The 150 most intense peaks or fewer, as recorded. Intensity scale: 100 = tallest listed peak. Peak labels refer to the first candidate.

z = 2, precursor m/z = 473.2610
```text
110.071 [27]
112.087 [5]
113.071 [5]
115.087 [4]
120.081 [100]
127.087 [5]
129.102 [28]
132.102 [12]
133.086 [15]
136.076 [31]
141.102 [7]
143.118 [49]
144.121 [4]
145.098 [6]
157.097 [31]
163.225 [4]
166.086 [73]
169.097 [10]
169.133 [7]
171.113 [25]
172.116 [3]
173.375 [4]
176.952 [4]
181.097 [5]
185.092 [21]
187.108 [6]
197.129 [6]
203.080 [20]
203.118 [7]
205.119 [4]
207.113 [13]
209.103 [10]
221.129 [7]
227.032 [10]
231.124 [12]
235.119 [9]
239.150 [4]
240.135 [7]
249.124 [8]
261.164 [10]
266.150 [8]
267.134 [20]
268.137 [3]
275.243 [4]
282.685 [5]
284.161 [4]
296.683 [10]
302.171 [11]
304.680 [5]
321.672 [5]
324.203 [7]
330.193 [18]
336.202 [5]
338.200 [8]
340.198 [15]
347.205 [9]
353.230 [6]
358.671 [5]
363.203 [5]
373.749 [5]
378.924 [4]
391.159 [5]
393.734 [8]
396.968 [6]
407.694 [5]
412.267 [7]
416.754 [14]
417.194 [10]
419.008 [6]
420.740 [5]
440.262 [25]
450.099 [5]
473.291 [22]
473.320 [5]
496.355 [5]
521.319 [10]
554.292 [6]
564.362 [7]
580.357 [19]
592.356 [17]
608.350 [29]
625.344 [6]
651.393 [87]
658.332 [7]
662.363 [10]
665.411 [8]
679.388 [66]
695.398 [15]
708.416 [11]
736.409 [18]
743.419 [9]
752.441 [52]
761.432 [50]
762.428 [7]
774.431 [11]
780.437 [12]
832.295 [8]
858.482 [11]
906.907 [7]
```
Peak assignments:
| m/z | ion |
|---|---|
| 112.087 | imm. R-17 |
| 120.081 | imm. F |
| 157.097 | a2 |
| 166.086 | y1 |
| 185.092 | b2 |
| 240.135 | internal PAA |
| 249.124 | y2-18 |
| 266.150 | b3-18 |
| 267.134 | y2 |
| 268.137 | y2 isotope |
| 284.161 | b3 |
| 304.680 | b6^2 |
| 340.198 | b7^2 |
| 353.230 | internal PVR |
| 412.267 | a4 |
| 420.740 | y8-18^2 |
| 440.262 | b4 |
| 521.319 | internal PVRPA |
| 580.357 | a6 |
| 592.356 | internal PVRPAA |
| 608.350 | b6 |
| 651.393 | a7 |
| 662.363 | y6 |
| 679.388 | b7 |
| 743.419 | y7-18 |
| 752.441 | a8 |
| 761.432 | y7 |
| 780.437 | b8 |
| 858.482 | y8 |
Leading candidate: SPVRPAATF
How sure: high
Also possible: -
Chemical formula: C43H68N12O12
Calculated monoisotopic mass: 944.5080 Da
Precursor error: -0.5 ppm
Share of listed intensity explained: 51%
Bond coverage: 7 of 8
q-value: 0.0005
Source protein: Nuclear receptor corepressor 2 (NCOR2, Q9Y618)
Protein positions: 1902-1910
Measured neutral mass: 944.507 Da

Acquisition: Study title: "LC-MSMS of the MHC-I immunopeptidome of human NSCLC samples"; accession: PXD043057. Biological source: Homo sapiens. Recorded for this sample: material: lung tumor tissue; clinical group: non-small cell lung carcinoma; extract: MHC class I immunoprecipitation (W6/32), eluted peptides. Protease treatment was omitted before the peptides were measured. Instrument used: orbitrap.